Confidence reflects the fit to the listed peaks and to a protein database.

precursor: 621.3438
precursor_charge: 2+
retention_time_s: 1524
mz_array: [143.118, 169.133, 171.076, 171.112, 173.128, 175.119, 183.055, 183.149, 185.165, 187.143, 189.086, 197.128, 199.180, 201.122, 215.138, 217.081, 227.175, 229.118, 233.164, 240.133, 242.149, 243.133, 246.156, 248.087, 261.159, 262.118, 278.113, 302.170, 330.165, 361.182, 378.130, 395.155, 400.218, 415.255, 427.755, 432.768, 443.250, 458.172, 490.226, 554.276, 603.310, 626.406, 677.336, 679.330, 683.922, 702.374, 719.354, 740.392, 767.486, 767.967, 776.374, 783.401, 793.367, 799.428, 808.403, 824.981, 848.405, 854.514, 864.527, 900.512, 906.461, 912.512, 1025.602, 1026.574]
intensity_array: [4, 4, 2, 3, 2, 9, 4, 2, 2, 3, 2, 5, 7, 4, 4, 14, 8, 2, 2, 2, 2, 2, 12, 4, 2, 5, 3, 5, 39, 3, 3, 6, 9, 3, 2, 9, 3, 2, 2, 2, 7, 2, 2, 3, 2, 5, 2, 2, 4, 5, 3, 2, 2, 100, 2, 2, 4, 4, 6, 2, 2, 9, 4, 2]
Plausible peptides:
#1 TN(+0.98)IIPVIEDAR - 0.60
#2 TN(+0.98)IIPVLEDAR - 0.30
The I/L forms fit the peaks equally well.
Fragment ions (best match):
799.428 y7
330.165 b3
217.081 b2
246.156 y2
400.218 y7 2+
175.119 y1
912.512 y8
227.175 int. II
199.180 int. II-CO
603.310 y5
302.170 a3
197.128 int. PV
702.374 y6
201.122 int. N(+0.98)I-CO
169.133 int. PV-CO
215.138 int. IE-CO
1025.602 y9
443.250 b4
361.182 y3
415.255 a4
229.118 int. N(+0.98)I
189.086 a2
243.133 int. IE
490.226 y4

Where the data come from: The biological source of the sample is Homo sapiens. The proteins had been digested by trypsin. Fragmentation was done with HCD.